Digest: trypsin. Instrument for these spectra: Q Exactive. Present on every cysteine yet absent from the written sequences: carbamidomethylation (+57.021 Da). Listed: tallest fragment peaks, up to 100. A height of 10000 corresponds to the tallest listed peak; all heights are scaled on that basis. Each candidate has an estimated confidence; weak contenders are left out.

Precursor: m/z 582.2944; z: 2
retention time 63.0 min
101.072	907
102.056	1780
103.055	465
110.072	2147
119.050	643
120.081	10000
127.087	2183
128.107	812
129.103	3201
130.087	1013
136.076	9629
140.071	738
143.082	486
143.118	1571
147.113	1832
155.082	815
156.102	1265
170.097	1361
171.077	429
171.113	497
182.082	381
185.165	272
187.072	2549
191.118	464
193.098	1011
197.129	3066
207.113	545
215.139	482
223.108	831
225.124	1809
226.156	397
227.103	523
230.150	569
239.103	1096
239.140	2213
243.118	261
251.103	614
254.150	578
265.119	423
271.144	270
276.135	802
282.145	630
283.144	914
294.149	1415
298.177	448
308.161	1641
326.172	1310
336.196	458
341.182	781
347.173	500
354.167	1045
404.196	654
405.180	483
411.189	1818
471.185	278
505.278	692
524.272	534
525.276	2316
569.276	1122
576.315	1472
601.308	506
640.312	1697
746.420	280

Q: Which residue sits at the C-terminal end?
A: That is lysine (K).

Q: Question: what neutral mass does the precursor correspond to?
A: 1162.574 Da, obtained as 2 × (m/z − 1.00728).

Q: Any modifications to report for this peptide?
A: Yes, it is modified: cyclisation to pyroglutamate on the N-terminus and oxidation on M9.

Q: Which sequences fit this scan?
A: {"(pyro)-QLEGLAFQM(ox)K": 0.99}

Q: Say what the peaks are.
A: [(101.072, "imm Q"), (102.056, "imm E"), (120.081, "imm F"), (129.103, "y1-18"), (130.087, "y1-17"), (147.113, "y1"), (197.129, "a2"), (207.113, "b2-18"), (225.124, "b2"), (230.150, "y2-64"), (294.149, "y2"), (326.172, "a3"), (347.173, "internal-AFQ"), (354.167, "b3"), (404.196, "y3-18"), (405.180, "y3-17"), (411.189, "b4"), (505.278, "y4-64"), (524.272, "b5"), (569.276, "y4"), (576.315, "y5-64"), (640.312, "y5"), (746.420, "y7-64")]

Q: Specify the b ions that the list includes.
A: b2, b3, b4 and b5.